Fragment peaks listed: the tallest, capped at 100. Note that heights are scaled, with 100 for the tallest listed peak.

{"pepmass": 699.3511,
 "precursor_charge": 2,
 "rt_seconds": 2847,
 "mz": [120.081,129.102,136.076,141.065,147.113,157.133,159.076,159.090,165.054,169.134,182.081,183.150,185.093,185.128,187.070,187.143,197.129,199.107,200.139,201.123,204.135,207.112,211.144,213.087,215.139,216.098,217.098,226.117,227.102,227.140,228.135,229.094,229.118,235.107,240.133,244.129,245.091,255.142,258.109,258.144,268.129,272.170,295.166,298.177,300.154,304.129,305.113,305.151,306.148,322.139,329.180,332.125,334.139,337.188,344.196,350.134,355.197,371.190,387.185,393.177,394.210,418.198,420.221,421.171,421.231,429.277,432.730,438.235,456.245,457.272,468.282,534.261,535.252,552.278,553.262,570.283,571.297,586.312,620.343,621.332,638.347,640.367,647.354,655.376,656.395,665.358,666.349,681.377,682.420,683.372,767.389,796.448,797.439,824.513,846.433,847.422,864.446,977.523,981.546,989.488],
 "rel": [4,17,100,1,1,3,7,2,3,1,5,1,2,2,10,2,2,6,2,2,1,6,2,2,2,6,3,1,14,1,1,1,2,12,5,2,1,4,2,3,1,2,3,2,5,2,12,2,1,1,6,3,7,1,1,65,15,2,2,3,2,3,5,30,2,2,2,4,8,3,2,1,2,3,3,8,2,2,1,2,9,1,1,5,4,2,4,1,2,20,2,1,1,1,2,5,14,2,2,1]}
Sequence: DAYAIPEKTNLY (confident, 99%)
Formula: C64H96N14O21; Calculated mass: 1396.6874 Da; Neutral mass: 1396.688 Da; Specificity: one end was not made by the enzyme; Order not shown by the fragments: D1-A2, K8-T9
Ion assignments:
- y1 +Y, 182.08
- y2 +L, 295.17
- y5 +KTN, 638.35
- y6 +E, 767.39
- y7 +P, 864.45
- y7++, 432.73
- y8 +I, 977.52
- b2 +DA, 187.07
- b3 +Y, 350.13
- b4 +A, 421.17
- b5 +I, 534.26
- b9, 989.49
- b10++ +N, 552.28
- y5-H2O, 620.34
- y5-NH3, 621.33
- y7-H2O, 846.43
- y7-NH3, 847.42
- b3-H2O, 332.13
- a2, 159.08
- a3, 322.14
- a4, 393.18
- internal-AI-CO, 157.13
- internal-IP-CO, 183.15
- internal-AI, 185.13
- internal-PE-CO, 199.11
- internal-NL-CO, 200.14
- internal-AY-CO, 207.11
- internal-IP, 211.14
- internal-TN, 216.10
- internal-PE, 227.10
- internal-NL, 228.14
- internal-AY, 235.11
- internal-EK-H2O, 240.13
- internal-EK, 258.14
- internal-TNL, 329.18
- internal-PEK-H2O, 337.19
- internal-PEK, 355.20
- internal-PEKT, 456.25
- internal-IPEK, 468.28
- internal-PEKTN, 570.28
- internal-PEKTNL, 683.37
- Imm-Y, 136.08

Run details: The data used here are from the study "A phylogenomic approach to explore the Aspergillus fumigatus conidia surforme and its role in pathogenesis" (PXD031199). Sample conditions: material: conidial surface peptides (trypsin shaving); medium: potato dextrose agar. The proteins had been digested by trypsin. The measurements were made on Q Exactive HF.